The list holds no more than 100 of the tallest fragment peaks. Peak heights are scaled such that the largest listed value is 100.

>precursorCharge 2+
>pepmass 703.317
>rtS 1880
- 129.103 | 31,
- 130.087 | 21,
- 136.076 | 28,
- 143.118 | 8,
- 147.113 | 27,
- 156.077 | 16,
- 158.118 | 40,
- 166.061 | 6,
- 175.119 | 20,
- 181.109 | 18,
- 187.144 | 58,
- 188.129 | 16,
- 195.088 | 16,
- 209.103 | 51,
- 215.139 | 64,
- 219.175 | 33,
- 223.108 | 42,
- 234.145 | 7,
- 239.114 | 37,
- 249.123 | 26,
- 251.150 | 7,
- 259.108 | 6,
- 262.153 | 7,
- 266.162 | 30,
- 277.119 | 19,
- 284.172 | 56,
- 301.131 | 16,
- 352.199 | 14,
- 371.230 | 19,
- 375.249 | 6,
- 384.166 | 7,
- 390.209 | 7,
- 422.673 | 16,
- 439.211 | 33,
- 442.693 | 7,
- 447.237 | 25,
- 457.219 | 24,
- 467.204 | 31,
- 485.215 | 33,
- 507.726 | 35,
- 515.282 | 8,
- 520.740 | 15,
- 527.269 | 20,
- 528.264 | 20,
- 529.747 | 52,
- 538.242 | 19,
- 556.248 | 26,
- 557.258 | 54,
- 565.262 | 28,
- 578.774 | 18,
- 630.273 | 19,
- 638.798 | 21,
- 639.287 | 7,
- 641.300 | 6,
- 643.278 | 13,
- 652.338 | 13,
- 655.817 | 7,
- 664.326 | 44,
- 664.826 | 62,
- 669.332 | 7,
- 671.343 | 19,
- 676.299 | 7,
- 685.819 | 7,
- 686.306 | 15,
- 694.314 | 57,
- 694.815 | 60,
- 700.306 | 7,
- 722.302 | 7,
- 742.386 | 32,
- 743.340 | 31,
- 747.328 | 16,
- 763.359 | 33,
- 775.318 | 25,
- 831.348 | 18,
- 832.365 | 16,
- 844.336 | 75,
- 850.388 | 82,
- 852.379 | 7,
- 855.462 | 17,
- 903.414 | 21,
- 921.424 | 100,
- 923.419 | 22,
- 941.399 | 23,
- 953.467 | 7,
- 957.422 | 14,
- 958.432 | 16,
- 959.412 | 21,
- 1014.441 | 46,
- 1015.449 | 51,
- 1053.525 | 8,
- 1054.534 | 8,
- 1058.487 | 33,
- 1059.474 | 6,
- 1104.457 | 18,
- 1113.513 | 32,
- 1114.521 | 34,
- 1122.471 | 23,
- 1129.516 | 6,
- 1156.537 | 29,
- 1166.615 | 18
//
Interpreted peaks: y1 +K 147.113, y2 +H 284.172, y3 +Y 447.237, y6 +GMQ 763.359, y7 +S 850.388, y8 +A 921.424, y9 +H 1058.487, y9^2 529.747, y10 +A 1129.516, y10^2 565.262, y11^2 +F 638.798, b2 +EF 277.119, b4 +AH 485.215, b5 +A 556.248, b6 +S 643.278, b7 +G 700.306, b8 +M 831.348, b9 +Q 959.412, b10 +Y 1122.471, b11^2 +H 630.273, y1-H2O 129.103, y1-NH3 130.087, y2-H2O 266.162, y8-H2O 903.414, y9-H2O^2 520.740, b2-H2O 259.108, b4-H2O 467.204, b5-H2O 538.242, b9-H2O 941.399, b10-H2O 1104.457, a2 249.123, a4 457.219, prec-H2O^2 694.314, prec-NH3^2 694.815, Imm-Y 136.076
Suggested sequence: EFAHASGMQYHK, probability 99%
Chemical formula: C62H88N18O18S | Share of listed intensity explained: 42% | Bonds covered: 11 of 11 | Precursor neutral mass: 1404.619 Da | Order taken from the database: none

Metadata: Derived from Homo sapiens. Recorded for this sample: run type: fraction series; strain: HEK293; material: cells; dose: 250 µg peptide; fraction: 06. Digestion was done with trypsin. Fragmented using HCD.